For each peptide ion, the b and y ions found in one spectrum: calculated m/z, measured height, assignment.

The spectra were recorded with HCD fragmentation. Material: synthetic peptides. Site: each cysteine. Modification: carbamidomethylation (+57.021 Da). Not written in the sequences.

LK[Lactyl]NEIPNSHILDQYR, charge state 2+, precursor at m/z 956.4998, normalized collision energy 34
1242.623;100 (y10)
314.207;24 (b2)
175.119;23 (y1)
428.250;23 (b3)
466.241;21 (y3)
557.293;19 (b4)
1598.792;11 (y13)
694.352;8 (y5)
581.268;6 (y4)

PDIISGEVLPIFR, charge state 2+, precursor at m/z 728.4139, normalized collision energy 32
1017.573;100 (y9)
326.171;80 (b3)
213.087;78 (b2)
930.541;41 (y8)
1130.657;34 (y10)
532.324;26 (y4)
175.119;25 (y1)
744.477;18 (y6)
645.408;12 (y5)
439.255;10 (b4)
873.519;9 (y7)
1243.741;9 (y11)
322.187;6 (y2)
712.351;6 (b7)
1358.768;6 (y12)
526.287;4 (b5)
811.420;3 (b8)
924.504;3 (b9)

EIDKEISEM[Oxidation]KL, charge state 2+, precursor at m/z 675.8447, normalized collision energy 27
623.307;100 (y5)
260.197;78 (y2)
554.781;69 (y9^2+)
610.297;56 (b10^2+)
1108.555;53 (y9)
407.232;50 (y3)
865.434;50 (y7)
728.383;47 (b6)
615.298;44 (b5)
736.391;44 (y6)
243.134;34 (b2)
1091.493;34 (b9)
497.268;31 (y8^2+)
944.457;31 (b8)
486.256;25 (b4)
993.529;25 (y8)
536.275;16 (y4)
815.415;16 (b7)
358.161;12 (b3)
132.102;9 (y1)
1219.588;9 (b10)

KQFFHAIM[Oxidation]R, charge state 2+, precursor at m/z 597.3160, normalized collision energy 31
937.471;100 (y7)
643.334;65 (y5)
790.403;59 (y6)
506.276;36 (y4)
175.119;32 (y1)
1065.530;30 (y8)
533.269;26 (y8^2+)
469.239;25 (y7^2+)
257.161;23 (b2)
404.229;19 (b3)
551.298;17 (b4)
688.357;13 (b5)
435.238;12 (y3)
322.154;4 (y2)
395.705;4 (y6^2+)
759.394;4 (b6)

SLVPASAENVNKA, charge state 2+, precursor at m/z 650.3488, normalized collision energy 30
500.757;100 (y10^2+)
1000.506;83 (y10)
201.123;72 (b2)
832.416;19 (y8)
300.192;15 (b3)
550.291;13 (y11^2+)
903.453;13 (y9)
218.150;6 (y2)
332.193;5 (y3)
545.304;5 (y5)
745.384;5 (y7)
674.347;4 (y6)
1099.574;4 (y11)
397.245;2 (b4)
431.261;1 (y4)
1082.548;1 (b11)

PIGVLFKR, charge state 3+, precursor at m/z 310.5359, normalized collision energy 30
450.282;100 (y3)
563.366;93 (y4)
719.456;70 (y6)
175.119;55 (y1)
303.214;50 (y2)
268.166;49 (b3)
282.187;25 (y4^2+)
360.232;24 (y6^2+)
367.234;20 (b4)
211.144;19 (b2)
662.435;17 (y5)
416.774;11 (y7^2+)
225.645;10 (y3^2+)

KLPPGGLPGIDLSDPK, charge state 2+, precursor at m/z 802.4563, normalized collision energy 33
244.166;100 (y2)
681.867;86 (y14^2+)
941.494;38 (y9)
147.113;21 (y1)
1265.674;16 (y13)
1360.747;12 (b14)
633.340;12 (y13^2+)
1362.726;10 (y14)
559.309;7 (y5)
1168.621;5 (y12)
339.239;3 (b3)
1054.578;3 (y10)
674.336;3 (y6)
359.193;3 (y3)

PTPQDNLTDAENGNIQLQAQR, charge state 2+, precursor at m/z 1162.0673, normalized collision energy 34
175.119;100 (y1)
1141.607;100 (y10)
1456.714;79 (y13)
1027.564;79 (y9)
1270.650;71 (y11)
615.357;69 (y5)
1341.687;69 (y12)
199.108;49 (b2)

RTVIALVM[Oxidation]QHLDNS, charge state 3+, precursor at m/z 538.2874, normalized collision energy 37
541.346;100 (b5)
654.430;72 (b6)
470.309;30 (b4)
357.224;24 (b3)
753.498;17 (b7)
106.050;15 (y1)
697.385;9 (b12^2+)
583.329;7 (b10^2+)
585.263;7 (y5)
1028.592;6 (b9)
860.357;5 (y7)
900.534;4 (b8)
220.093;3 (y2)
271.176;3 (b5^2+)
480.216;3 (y8^2+)
327.719;2 (b6^2+)
377.253;2 (b7^2+)
450.770;2 (b8^2+)
639.871;2 (b11^2+)
959.425;2 (y8)
258.156;1 (b2)

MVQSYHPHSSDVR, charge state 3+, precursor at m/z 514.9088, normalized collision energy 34
274.187;100 (y2)
797.390;97 (y7)
592.776;11 (y10^2+)
175.119;10 (y1)
700.337;10 (y6)
934.449;9 (y8)
231.116;9 (b2)
563.278;8 (y5)
399.199;7 (y7^2+)
706.339;5 (y12^2+)

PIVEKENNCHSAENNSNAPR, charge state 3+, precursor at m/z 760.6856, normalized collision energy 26
1035.456;100 (y18^2+)
985.922;53 (y17^2+)
211.144;40 (b2)
921.401;33 (y16^2+)
857.353;29 (y15^2+)
611.288;24 (b10^2+)
1059.481;24 (y10)
654.804;20 (b11^2+)
754.844;20 (b13^2+)
310.213;16 (b3)
972.449;16 (y9)
439.255;11 (b4)
792.832;11 (y14^2+)
272.172;7 (y2)
567.350;7 (b5)
598.774;7 (y11^2+)
678.789;7 (y12^2+)
690.322;7 (b12^2+)
772.370;7 (y7)
901.412;7 (y8)
1091.998;7 (y19^2+)
969.424;4 (b17^2+)

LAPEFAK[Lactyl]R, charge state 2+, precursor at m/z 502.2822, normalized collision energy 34
593.341;100 (y4)
410.222;77 (y6^2+)
722.383;74 (y5)
819.436;55 (y6)
175.119;21 (y1)
446.272;20 (y3)
185.128;12 (b2)
890.473;6 (y7)
375.235;6 (y2)
445.740;2 (y7^2+)
297.174;2 (y4^2+)

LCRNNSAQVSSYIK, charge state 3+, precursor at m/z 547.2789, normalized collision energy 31
696.393;100 (y6)
597.324;95 (y5)
824.451;83 (y7)
816.378;54 (b7)
373.174;40 (b6^2+)
763.873;30 (y13^2+)
895.488;29 (y8)
745.341;28 (b6)
147.113;27 (y1)
944.437;25 (b8)
658.309;24 (b5)
510.292;22 (y4)
472.722;20 (b8^2+)
260.197;17 (y2)
329.658;17 (b5^2+)
683.857;15 (y12^2+)
408.693;12 (b7^2+)
423.260;11 (y3)
430.223;7 (b3)
544.266;7 (b4)
982.520;3 (y9)
274.122;2 (b2)
299.166;2 (y5^2+)
412.729;2 (y7^2+)
522.256;2 (b9^2+)
747.362;2 (b13^2+)

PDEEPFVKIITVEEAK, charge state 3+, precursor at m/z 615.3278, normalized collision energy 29
873.962;100 (y15^2+)
789.435;88 (y7)
687.406;77 (y12^2+)
471.172;65 (b4)
676.351;65 (y6)
902.519;65 (y8)
814.362;53 (b7)
816.448;42 (y14^2+)
528.274;35 (b9^2+)
218.150;33 (y2)
715.293;33 (b6)
213.087;30 (b2)
1030.614;28 (y9)
515.811;23 (y9^2+)
342.130;21 (b3)
147.113;19 (y1)
575.304;16 (y5)
942.457;16 (b8)
476.235;14 (y4)
568.225;12 (b5)
347.193;7 (y3)
751.927;7 (y13^2+)
1129.683;7 (y10)
584.816;5 (b10^2+)
638.879;5 (y11^2+)
749.395;5 (b13^2+)
1055.541;5 (b9)
1373.804;5 (y12)